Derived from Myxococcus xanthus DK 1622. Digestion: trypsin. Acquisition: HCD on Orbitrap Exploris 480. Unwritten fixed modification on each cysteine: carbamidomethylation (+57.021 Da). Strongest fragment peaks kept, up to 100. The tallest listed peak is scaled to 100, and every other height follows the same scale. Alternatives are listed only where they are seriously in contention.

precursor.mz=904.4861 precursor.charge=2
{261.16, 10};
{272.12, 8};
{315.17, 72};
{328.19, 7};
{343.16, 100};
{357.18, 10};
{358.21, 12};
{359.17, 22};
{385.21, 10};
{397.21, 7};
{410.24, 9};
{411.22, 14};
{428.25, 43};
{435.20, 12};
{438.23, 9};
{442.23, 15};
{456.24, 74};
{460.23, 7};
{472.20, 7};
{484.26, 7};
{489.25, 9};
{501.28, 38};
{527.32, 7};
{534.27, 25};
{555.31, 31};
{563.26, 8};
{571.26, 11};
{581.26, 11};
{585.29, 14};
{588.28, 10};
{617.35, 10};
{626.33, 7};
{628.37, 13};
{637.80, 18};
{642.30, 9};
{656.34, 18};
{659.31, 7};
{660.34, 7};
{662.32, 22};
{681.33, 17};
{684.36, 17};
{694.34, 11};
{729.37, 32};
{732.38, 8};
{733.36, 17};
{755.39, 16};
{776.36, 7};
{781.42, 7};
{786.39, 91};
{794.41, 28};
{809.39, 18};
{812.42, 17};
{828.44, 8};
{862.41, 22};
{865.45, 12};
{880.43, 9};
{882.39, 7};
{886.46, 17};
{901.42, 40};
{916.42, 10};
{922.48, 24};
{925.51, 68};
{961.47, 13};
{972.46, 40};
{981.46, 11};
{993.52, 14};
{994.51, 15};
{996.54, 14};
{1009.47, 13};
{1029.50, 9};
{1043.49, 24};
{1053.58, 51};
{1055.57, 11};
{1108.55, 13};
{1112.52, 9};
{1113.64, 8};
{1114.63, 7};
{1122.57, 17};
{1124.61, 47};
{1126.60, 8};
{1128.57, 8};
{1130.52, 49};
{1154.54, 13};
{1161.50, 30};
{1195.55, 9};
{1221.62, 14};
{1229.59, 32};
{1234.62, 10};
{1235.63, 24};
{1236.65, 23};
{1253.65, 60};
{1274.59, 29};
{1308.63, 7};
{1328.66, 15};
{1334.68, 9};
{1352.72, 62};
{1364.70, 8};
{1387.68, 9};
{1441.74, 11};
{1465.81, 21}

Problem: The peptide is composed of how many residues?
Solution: Its length is 18 residues.

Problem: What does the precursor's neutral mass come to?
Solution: Computed: 1806.958 Da. Method: (m/z − 1.00728) × 2.

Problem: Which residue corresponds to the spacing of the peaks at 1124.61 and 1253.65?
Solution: Peak-to-peak difference 129.04; matches glutamate (E), residue mass 129.04.

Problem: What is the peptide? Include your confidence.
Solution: AGDVIVEAGAPAEHVFLL (confident)

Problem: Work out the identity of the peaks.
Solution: 343.16 = b4, 456.24 = b5, 315.17 = a4, 925.51 = y8, 1352.72 = y13, 1253.65 = y12, 1053.58 = y10, 1124.61 = y11, 428.25 = a5, 555.31 = b6, 794.41 = b9-H2O, 534.27 = int. PAEHV, 1235.63 = y12-H2O, 1465.81 = y14, 684.36 = b7, 681.33 = int. PAEHVF, 812.42 = b9, 755.39 = b8, 996.54 = y9, 628.37 = y5, 435.20 = int. PAEH, 865.45 = b10-H2O, 357.18 = int. VEAG, 385.21 = int. GDVI, 438.23 = b5-H2O, 1334.68 = y13-H2O, 272.12 = int. GDV, 659.31 = b14++, 527.32 = a6, 328.19 = int. DVI

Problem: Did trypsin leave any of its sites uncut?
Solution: It has none.

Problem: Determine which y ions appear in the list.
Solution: y5, y8, y9, y10, y11, y12, y13 and y14.

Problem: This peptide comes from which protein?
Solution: Cyclic nucleotide-binding domain protein (MXAN_6249, Q1CYZ5), residues 117 to 134.